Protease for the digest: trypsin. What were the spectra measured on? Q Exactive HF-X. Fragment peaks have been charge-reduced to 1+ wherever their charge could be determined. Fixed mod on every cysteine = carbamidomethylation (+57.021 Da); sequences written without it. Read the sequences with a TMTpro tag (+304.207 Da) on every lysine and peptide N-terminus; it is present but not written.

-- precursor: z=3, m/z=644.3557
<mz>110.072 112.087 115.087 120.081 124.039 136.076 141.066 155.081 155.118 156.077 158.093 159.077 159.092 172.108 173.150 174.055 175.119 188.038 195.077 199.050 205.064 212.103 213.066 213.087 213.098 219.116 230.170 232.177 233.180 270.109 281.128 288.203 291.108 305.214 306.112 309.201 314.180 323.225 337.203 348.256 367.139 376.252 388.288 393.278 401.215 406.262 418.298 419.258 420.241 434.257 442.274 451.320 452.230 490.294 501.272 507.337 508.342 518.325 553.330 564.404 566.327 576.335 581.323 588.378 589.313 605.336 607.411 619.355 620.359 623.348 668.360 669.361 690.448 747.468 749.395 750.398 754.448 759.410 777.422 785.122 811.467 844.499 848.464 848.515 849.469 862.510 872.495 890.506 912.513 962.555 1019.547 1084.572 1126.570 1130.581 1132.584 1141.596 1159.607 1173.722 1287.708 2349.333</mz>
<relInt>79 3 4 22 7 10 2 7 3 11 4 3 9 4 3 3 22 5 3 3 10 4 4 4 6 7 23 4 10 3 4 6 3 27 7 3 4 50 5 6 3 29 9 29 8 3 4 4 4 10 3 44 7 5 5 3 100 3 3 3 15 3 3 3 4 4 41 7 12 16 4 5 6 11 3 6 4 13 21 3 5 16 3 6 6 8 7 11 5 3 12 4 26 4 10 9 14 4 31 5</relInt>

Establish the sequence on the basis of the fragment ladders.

Precursor (3+) at m/z 644.3557: neutral mass 1930.045 Da.

Here is the y series, read from the C-terminus and starting from water plus a proton (19.018):
y1 451.320: +432.302 = K(+304.21)
y2 508.342: +57.022 = G
y3 607.411: +99.069 = V
y4 754.448: +147.037 = M(+15.99)
y5 811.467: +57.019 = G
y6 912.513: +101.046 = T
Gap between the last y ion and the whole peptide (MH+): 1018.54 = an unresolved gap

Series: b; read from: N-terminus; start: a proton (1.007):
b1 376.252: +375.245 = A with the terminal +304.21
b2 566.327: +190.075 = W(+3.99)
b3 623.348: +57.021 = G
b5 777.422: +154.074 = possibly G + P
b6 890.506: +113.084 = L/I
b7 1019.547: +129.041 = E

Result: AW[+3.9949]G<154.074>LETGM[+15.9949]VGK, incomplete where a mass is shown. Each L may be isoleucine.

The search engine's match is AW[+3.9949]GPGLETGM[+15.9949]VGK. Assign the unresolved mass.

154.074 Da is PG, whose residues add up to 154.074.
Peptide mass: 1930.048 Da (calculated).

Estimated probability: 90%
Ions assigned:
| m/z | ion |
|---|---|
| 451.320 | y1 +K |
| 508.342 | y2 +G |
| 607.411 | y3 +V |
| 754.448 | y4 +M[+15.9949] |
| 811.467 | y5 +G |
| 912.513 | y6 +T |
| 376.252 | b1 +A |
| 566.327 | b2 +W[+3.9949] |
| 623.348 | b3 +G |
| 777.422 | b5 +PG |
| 890.506 | b6 +L |
| 1019.547 | b7 +E |
| 690.448 | y4-CH4SO |
| 747.468 | y5-CH4SO |
| 848.515 | y6-CH4SO |
| 605.336 | b3-H2O |
| 759.410 | b5-H2O |
| 872.495 | b6-H2O |
| 1159.607 | b9-H2O |
| 348.256 | a1 |
| 862.510 | a6 |
| 212.103 | int(GPG) |
| 306.112 | int(TGM[+15.9949]) |
| 159.092 | imm. W |
| 305.214 | tag ion |